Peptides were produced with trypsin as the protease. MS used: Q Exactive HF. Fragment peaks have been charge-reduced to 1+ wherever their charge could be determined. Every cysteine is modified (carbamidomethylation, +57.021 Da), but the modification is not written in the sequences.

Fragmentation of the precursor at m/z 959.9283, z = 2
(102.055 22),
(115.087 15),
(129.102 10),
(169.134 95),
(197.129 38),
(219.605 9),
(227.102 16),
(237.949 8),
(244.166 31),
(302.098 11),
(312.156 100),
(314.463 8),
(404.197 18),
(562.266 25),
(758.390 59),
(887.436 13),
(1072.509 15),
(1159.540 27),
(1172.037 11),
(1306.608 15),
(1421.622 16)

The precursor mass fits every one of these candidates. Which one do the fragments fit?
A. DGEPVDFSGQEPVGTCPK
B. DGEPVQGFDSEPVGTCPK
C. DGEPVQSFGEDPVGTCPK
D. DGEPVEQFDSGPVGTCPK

A, which is DGEPVDFSGQEPVGTCPK. Match counts for b and y ions: 10 for A, 7 for B, 6 for C and 6 for D.

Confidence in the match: 0.99
Matched peaks:
244.166	y2
404.197	y3
562.266	y5
758.390	y7
887.436	y8
1072.509	y10
1159.540	y11
1306.608	y12
1421.622	y13
302.098	b3
129.102	y1-H2O
169.134	int(PV-CO)
197.129	int(PV)
227.102	int(EP)
312.156	int(PVD)
102.055	imm. E